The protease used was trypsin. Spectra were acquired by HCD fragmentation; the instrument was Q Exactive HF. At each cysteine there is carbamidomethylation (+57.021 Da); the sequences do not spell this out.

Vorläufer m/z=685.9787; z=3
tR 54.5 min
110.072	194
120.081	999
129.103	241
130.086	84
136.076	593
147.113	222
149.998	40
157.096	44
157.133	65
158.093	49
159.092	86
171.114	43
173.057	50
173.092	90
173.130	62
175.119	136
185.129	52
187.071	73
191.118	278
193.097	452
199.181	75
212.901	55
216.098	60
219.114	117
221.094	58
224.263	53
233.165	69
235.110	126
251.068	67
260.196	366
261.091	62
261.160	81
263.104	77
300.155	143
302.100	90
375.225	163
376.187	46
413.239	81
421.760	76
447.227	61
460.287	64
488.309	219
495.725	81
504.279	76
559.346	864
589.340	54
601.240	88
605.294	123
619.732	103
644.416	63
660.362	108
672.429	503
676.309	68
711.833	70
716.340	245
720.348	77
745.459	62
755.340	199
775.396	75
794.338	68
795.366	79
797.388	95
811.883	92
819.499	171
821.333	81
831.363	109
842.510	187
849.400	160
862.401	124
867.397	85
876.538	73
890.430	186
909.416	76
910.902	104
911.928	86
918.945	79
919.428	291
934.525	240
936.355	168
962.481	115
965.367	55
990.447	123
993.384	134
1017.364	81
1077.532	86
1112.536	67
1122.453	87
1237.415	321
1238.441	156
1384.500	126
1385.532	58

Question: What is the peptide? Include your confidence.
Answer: {"GYDQHGYDGEDFLALDLK": "99%"}

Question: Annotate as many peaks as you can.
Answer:
m/z 110.072: immonium H
m/z 120.081: immonium F
m/z 129.103: y1-H2O
m/z 130.086: y1-NH3
m/z 136.076: immonium Y
m/z 147.113: y1
m/z 157.133: internal LA-CO
m/z 173.057: internal DG
m/z 185.129: internal LA
m/z 187.071: internal GE
m/z 193.097: a2
m/z 221.094: b2
m/z 233.165: internal FL-CO
m/z 235.110: internal DF-CO
m/z 260.196: y2
m/z 261.160: internal FL
m/z 263.104: internal DF
m/z 300.155: internal ALD
m/z 302.100: internal DGE
m/z 375.225: y3
m/z 376.187: internal DFL
m/z 413.239: internal LALD
m/z 447.227: internal DFLA
m/z 488.309: y4
m/z 559.346: y5
m/z 601.240: b5
m/z 672.429: y6
m/z 819.499: y7
m/z 821.333: b7
m/z 909.416: y16-H2O²⁺
m/z 934.525: y8
m/z 936.355: b8
m/z 993.384: b9
m/z 1237.415: b11
m/z 1384.500: b12

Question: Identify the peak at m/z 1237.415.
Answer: The peak at m/z 1237.415 is assigned to b11, which represents the first 11 residues (GYDQHGYDGED), charge 1+.